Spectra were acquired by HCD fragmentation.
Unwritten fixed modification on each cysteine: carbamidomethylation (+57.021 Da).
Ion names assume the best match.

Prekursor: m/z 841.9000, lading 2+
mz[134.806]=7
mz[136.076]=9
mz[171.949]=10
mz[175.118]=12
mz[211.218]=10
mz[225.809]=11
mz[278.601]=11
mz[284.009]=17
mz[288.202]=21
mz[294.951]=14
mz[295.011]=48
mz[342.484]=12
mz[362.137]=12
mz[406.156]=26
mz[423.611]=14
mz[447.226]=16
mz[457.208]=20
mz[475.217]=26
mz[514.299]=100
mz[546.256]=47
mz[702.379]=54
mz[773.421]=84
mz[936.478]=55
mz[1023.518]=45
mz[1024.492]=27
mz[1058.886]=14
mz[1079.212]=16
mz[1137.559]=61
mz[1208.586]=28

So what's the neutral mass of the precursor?
1681.785 Da, the result of (m/z minus 1.00728) times 2.

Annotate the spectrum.
175.12: y1 +R | 288.20: y2 +L | 514.30: y4 +PE | 702.38: y6 +ST | 773.42: y7 +A | 936.48: y8 +Y | 1023.52: y9 +S | 1137.56: y10 +N | 1208.59: y11 +A | 362.14: b3 +(pyro)-QYS | 475.22: b4 +L | 546.26: b5 +A | 457.21: b4-H2O | 447.23: a4 | 136.08: imm. Y

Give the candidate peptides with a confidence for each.
(pyro)-QYSLANSYASTPELR
Certainty: 90%